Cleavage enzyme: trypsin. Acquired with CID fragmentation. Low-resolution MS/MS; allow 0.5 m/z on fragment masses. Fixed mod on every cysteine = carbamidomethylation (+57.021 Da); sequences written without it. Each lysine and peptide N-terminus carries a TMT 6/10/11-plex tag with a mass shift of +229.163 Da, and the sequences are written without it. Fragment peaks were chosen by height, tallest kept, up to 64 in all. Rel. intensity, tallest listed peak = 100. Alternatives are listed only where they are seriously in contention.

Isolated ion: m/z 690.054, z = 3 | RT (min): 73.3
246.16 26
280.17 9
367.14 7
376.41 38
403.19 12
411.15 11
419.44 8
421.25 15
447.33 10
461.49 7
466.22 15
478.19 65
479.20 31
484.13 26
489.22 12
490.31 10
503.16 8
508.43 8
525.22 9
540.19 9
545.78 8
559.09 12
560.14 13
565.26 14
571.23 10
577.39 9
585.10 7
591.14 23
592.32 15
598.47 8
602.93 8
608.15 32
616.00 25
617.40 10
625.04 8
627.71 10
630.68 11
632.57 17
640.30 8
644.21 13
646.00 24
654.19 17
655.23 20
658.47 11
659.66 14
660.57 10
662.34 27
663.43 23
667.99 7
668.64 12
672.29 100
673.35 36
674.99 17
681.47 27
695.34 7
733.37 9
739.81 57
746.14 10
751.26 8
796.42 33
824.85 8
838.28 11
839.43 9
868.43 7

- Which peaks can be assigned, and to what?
  478.19 y(4) | 739.81 b(12)^2+ | 376.41 b(4)^2+ | 796.42 b(13)^2+ | 662.34 y(6) | 616.00 y(12)^2+ or b(9)-H2O^2+ | 591.14 y(5) | 421.25 y(3) | 659.66 y(13)^2+ or b(10)-H2O^2+ | 403.19 y(3)-H2O | 668.64 b(10)^2+ | 838.28 b(5) | 625.04 b(9)^2+ | 751.26 b(4) | 367.14 y(7)^2+

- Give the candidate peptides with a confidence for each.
  NIFFSPLSLSAALGM(ox)VR [very high]

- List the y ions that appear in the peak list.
  y3, y4, y5, y6 and y7.

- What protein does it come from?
  Serpin B12 (SERPINB12, Q96P63), residues 27 to 43.

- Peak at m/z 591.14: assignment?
  What appears at m/z 591.14 is y(5), namely the last 5 residues (LGMVR), charge 1+.

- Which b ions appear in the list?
  b4, b5, b9, b10, b12 and b13.